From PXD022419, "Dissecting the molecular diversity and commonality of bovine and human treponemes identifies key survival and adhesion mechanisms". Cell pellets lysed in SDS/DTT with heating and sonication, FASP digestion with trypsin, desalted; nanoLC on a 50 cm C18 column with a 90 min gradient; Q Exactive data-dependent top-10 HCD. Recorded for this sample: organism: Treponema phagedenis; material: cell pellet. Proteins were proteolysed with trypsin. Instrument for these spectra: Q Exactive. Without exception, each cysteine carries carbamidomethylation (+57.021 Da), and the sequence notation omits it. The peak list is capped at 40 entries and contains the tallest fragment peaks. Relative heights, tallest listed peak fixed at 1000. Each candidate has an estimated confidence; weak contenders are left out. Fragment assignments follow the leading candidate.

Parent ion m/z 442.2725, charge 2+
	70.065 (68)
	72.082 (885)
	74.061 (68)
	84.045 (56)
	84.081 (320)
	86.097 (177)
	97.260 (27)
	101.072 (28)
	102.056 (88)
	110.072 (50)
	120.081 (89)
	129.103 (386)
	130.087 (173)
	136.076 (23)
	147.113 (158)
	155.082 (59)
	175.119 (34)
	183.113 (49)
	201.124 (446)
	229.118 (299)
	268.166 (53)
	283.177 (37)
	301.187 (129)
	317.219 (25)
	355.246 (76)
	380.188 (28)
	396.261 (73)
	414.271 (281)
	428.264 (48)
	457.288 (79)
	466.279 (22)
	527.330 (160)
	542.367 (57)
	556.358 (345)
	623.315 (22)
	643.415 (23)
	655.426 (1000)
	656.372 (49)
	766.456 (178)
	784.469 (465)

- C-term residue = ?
  Lysine, written K.

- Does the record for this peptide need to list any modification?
  None.

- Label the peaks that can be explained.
  147.113: y1
301.187: y3
457.288: y4
556.358: y5
655.426: y6
784.469: y7
229.118: b2
129.103: y1-H2O
130.087: y1-NH3
766.456: y7-H2O
283.177: b5-H2O++
201.124: a2
155.082: int PG
355.246: int VVR
70.065: Imm-P
72.082: Imm-V
84.045: Imm-E-H2O
84.081: Imm-K-NH3
102.056: Imm-E

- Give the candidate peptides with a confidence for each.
  VEVVRPGK - 99%

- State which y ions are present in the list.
  y1, y3, y4, y5, y6 and y7.

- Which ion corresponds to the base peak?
  The peak at m/z 655.426 is assigned to y6, which represents the last 6 residues (VVRPGK), charge 1+.

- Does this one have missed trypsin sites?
  Missed cleavages: none.

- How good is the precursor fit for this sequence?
  Computed m/z 442.2716, giving +2.0 ppm error.